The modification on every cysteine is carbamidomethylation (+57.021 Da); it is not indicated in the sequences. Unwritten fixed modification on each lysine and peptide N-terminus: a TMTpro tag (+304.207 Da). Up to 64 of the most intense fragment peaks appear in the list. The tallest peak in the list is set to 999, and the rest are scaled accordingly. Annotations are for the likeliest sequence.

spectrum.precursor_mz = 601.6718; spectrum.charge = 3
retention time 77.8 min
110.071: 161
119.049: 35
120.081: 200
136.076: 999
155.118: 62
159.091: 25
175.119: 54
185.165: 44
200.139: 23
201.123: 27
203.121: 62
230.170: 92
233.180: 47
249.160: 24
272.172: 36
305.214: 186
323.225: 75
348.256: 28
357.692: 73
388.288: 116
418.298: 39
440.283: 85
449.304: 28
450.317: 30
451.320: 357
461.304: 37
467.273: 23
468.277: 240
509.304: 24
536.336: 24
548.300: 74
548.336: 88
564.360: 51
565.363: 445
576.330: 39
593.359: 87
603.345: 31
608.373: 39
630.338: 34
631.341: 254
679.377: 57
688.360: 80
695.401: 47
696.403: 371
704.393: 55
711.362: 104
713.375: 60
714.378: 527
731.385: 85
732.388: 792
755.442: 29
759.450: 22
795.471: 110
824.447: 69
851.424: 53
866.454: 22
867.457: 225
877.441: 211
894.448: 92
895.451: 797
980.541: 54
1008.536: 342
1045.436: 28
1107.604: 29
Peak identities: {"y1 +K": 451.320, "y2 +N": 565.363, "y3 +M": 696.403, "y4 +V": 795.471, "b1 +Y": 468.277, "b2 +Y": 631.341, "b3 +T": 732.388, "b4 +Y": 895.451, "b5 +L": 1008.536, "b6 +V": 1107.604, "y2-NH3": 548.336, "y3-NH3": 679.377, "b3-H2O": 714.378, "b4-H2O": 877.441, "a1": 440.283, "a2": 603.345, "a3": 704.393, "a4": 867.457, "a5": 980.541, "imm Y": 136.076, "intact tag": 305.214}
Sequence: YYTYLVMNK, 99%
Chemical formula: C73[13C]14H133N13[15N]4O21S; Monoisotopic mass: 1801.9934 Da; Matched intensity: 72%; Observed mass: 1801.994 Da; Residues the ladder does not order: none

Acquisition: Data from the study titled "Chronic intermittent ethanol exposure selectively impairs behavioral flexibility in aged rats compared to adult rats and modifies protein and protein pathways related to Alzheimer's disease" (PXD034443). Species: Rattus norvegicus. Sample details: material: hippocampus; time: young adult (8 weeks old at start); tmt mix: ethanol gavage and water gavage rats; fraction: 20. The protease used was trypsin. Data acquired on Q Exactive HF.